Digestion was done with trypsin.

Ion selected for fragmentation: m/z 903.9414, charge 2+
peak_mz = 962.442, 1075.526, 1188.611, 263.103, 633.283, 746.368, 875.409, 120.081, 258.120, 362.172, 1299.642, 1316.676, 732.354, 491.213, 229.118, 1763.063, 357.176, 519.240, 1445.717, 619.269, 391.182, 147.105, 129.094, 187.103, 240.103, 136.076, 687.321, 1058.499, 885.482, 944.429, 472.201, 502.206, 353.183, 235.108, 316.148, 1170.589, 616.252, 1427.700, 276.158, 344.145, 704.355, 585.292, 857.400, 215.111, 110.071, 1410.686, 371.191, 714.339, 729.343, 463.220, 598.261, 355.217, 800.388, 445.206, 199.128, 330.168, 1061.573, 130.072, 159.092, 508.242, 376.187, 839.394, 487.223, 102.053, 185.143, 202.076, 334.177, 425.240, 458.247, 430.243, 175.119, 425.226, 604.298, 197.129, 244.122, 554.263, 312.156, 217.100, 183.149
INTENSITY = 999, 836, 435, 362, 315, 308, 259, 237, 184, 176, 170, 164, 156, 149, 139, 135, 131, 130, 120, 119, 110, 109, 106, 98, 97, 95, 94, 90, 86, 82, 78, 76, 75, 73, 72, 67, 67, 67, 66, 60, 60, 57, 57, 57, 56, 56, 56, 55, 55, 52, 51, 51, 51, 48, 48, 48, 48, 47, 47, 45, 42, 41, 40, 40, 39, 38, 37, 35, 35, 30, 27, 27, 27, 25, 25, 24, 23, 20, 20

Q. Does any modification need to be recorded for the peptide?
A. None to report.

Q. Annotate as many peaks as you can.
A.
y(2)	276.158
y(3)	391.182
y(4)	519.240
y(5)	633.283
y(6)	746.368
y(7)	875.409
y(8)	962.442
y(9)	1075.526
y(10)	1188.611
y(11)	1316.676
y(12)	1445.717
b(2)	263.103
b(3)	362.172
b(4)	491.213
b(5)	619.269
b(6)	732.354
y(5)-NH3	616.252
y(6)-NH3	729.343
y(7)-H2O	857.400
y(8)-H2O	944.429
y(9)-NH3	1058.499
y(10)-H2O	1170.589
y(11)-NH3	1299.642
y(12)-H2O	1427.700
b(6)-H2O	714.339
a(2)	235.108
a(3)	334.177
a(4)	463.220
internal-VE	229.118
internal-LSE-H2O	312.156
internal-LSE	330.168
internal-DVE	344.145
internal-EQL-H2O	353.183
internal-VEQ	357.176
internal-EQL	371.191
internal-DVEQ	472.201
E immonium	102.053
F immonium	120.081

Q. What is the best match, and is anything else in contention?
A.
  FDVEQLLSELNQDEK: confident, 99%

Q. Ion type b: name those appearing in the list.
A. b2, b3, b4, b5 and b6.

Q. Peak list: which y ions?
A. y2, y3, y4, y5, y6, y7, y8, y9, y10, y11 and y12.

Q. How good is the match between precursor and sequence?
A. The theoretical m/z is 903.9414, which gives an error of 0.0 ppm.

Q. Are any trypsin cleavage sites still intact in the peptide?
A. It has none.